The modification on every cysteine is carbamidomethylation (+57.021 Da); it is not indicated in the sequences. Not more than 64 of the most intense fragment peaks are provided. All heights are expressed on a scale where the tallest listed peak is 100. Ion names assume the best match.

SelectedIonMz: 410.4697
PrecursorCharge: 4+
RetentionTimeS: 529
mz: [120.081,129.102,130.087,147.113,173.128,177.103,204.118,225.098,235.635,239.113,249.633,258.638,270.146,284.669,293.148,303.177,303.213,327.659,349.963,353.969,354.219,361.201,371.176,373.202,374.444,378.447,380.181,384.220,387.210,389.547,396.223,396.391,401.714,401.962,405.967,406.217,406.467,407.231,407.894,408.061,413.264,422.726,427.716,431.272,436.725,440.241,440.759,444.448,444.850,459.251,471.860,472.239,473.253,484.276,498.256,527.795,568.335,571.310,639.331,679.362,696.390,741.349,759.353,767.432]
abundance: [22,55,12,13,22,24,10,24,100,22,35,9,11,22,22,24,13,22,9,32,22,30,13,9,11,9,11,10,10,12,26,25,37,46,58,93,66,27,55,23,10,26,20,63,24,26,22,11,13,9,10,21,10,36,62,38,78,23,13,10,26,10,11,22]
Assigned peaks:
  147.113 y1
  303.213 y2
  431.272 y3
  568.335 y4
  284.669 y4(2+)
  696.390 y5
  767.432 y6
  384.220 y6(2+)
  440.759 y7(2+)
  484.276 y8(2+)
  527.795 y9(2+)
  571.310 y10(2+)
  361.201 b3
  498.256 b4
  249.633 b4(2+)
  293.148 b5(2+)
  759.353 b7
  380.181 b7(2+)
  436.725 b8(2+)
  472.239 b9(2+)
  129.102 y1-H2O
  130.087 y1-NH3
  413.264 y3-H2O
  679.362 y5-NH3
  327.659 b6-H2O(2+)
  741.349 b7-H2O
  371.176 b7-H2O(2+)
  427.716 b8-H2O(2+)
  177.103 a2
  405.967 prec-H2O(4+)
  406.217 prec-NH3(4+)
  225.098 int. HS
  120.081 Imm-F
  406.467 prec-NH3(4+)+i
Candidate: GFRHSSSLAQHQRK [0.99]
Modified residues: none | Theoretical neutral mass: 1637.8499 Da | Precursor mass error: -0.1 ppm | From protein: Zinc finger protein 8 (ZNF8, P17098) | Position in protein: 405-418 | Organism: Homo sapiens

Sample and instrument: This one is from Homo sapiens. The sample: strain: U2OS; treatment: hydroxyurea; time: 2 h; extract: His10-SUMO-2 conjugate purification (denaturing). The enzyme used for digestion was trypsin. These are HCD spectra.